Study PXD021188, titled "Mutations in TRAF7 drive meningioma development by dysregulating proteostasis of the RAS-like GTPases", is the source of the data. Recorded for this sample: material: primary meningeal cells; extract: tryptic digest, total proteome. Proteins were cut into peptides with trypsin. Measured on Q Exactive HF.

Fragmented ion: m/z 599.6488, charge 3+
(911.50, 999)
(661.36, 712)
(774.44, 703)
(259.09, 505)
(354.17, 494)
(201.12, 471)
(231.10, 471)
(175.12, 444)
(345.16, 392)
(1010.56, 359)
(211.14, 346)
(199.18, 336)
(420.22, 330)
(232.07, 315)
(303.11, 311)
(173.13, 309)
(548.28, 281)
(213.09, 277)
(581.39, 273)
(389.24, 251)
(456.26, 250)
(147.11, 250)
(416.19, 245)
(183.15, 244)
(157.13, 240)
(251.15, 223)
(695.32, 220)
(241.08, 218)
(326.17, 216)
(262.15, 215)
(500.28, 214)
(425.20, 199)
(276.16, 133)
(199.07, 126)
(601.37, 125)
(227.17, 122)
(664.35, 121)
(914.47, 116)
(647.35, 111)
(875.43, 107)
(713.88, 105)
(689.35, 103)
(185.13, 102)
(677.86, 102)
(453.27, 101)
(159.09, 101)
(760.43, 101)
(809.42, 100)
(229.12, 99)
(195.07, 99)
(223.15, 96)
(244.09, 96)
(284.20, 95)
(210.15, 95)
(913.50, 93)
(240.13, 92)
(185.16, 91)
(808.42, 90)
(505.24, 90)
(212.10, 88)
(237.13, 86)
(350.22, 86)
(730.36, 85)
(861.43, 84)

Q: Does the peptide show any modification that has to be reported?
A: Yes, the peptide carries carbamidomethylation on C5.

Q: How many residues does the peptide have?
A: It has 16 residues.

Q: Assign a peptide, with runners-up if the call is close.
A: EELAC(cam)ALVHILQSTGR (confident, 99%)

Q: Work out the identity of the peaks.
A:
157.13,internal-LA-CO
175.12,y1
185.13,internal-LA
199.18,internal-IL-CO
223.15,internal-HI-CO
227.17,internal-IL
231.10,a2
232.07,internal-AC(cam)
237.13,internal-VH
241.08,b2-H2O
251.15,internal-HI
259.09,b2
284.20,internal-ALV
303.11,internal-AC(cam)A
345.16,internal-LAC(cam)
350.22,internal-LVH
354.17,b3-H2O
416.19,internal-LAC(cam)A
420.22,y4
425.20,b4-H2O
456.26,y8++
548.28,y5
661.36,y6
677.86,y12++
689.35,b12++
774.44,y7
911.50,y8
1010.56,y9

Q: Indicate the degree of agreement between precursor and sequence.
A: Expected m/z 599.6490; deviation -0.3 ppm.